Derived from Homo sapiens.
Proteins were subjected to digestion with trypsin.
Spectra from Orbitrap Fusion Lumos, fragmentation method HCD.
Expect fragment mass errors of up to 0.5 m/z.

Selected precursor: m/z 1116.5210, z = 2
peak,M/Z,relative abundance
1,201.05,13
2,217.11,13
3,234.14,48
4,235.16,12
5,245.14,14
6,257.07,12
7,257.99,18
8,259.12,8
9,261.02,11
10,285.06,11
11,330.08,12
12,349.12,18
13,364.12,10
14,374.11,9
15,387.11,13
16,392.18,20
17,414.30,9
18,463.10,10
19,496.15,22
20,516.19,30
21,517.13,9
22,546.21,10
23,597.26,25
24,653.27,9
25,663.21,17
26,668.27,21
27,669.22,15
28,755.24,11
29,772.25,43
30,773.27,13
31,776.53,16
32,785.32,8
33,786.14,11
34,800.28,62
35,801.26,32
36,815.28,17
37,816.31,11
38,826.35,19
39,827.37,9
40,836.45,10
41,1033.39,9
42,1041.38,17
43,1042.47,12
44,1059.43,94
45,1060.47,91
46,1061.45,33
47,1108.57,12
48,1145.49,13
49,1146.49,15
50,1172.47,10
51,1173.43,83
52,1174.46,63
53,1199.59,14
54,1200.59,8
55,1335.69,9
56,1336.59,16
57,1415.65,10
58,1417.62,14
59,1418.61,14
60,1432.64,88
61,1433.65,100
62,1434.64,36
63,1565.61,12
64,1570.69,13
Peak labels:
* 234.14 = y2 +SK
* 349.12 = y3 +D
* 496.15 = y4 +F
* 597.26 = y5 +T
* 668.27 = y6 +A
* 815.28 = y7 +F
* 1059.43 = y9 +PF
* 1172.47 = y10 +I
* 1335.69 = y11 +Y
* 1432.64 = y12 +P
* 785.32 = y13^2+ +H
* 257.99 = b3 +DAA
* 387.11 = b4 +E
* 516.19 = b5 +E
* 663.21 = b6 +F
* 800.28 = b7 +H
* 1173.43 = b10 +PYI
* 1417.62 = b12 +PF
* 217.11 = y2-NH3
* 1415.65 = y12-NH3
* 776.53 = y13-H2O^2+
* 772.25 = a7
* 1145.49 = a10
* 517.13 = b5 iso1
* 801.26 = b7 iso1
* 816.31 = y7 iso1
* 1174.46 = b10 iso1
* 1418.61 = b12 iso1
Candidates:
  DAAEEFHPYIPFFATFDSK (confidence 0.99)
Modified residues: none
Precursor mass error: +2.8 ppm
Explained intensity: 56%
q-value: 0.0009
Protein match: Calsequestrin-1 (CASQ1, P31415)
Position in protein: 199-217
Protein's organism: Homo sapiens
Observed mass: 2231.027 Da
Peptide ends: one end was not made by the enzyme
Order taken from the database: D1-A3, P11-F12, S18-K19